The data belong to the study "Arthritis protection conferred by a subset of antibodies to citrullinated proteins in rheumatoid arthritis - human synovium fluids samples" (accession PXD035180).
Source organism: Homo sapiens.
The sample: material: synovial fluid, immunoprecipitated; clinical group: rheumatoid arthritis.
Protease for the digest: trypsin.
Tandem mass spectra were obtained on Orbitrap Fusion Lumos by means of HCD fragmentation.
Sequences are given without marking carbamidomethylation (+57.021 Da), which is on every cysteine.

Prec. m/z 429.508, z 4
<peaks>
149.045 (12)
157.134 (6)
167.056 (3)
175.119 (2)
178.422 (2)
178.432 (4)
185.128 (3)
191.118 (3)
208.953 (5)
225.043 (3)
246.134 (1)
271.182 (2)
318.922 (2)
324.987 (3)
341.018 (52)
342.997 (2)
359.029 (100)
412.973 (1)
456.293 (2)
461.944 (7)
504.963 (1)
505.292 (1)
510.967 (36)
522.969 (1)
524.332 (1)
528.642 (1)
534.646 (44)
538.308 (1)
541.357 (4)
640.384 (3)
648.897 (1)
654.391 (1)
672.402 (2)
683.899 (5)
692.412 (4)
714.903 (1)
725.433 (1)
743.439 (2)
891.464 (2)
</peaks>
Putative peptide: IAFSATRTINVPLRR
P(correct): 99%
PTMs: none; Chemical formula: C76H131N25O20; Calculated monoisotopic mass: 1714.0002 Da; Bond coverage: 6 of 14; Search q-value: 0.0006; Order taken from the database: A5-V11, P12-R14
Marked peaks:
| m/z | ion |
|---|---|
| 534.65 | y14(3+) |
| 510.97 | y13(3+) |
| 461.94 | y12(3+) |
| 157.13 | a2 |
| 683.90 | b13-18(2+) |
| 692.41 | y12(2+) |
| 541.36 | y4 |
| 185.13 | b2 |
| 640.38 | y11-17(2+) |
| 175.12 | y1 |
| 271.18 | y4(2+) |
| 648.90 | y11(2+) |
| 524.33 | y4-17 |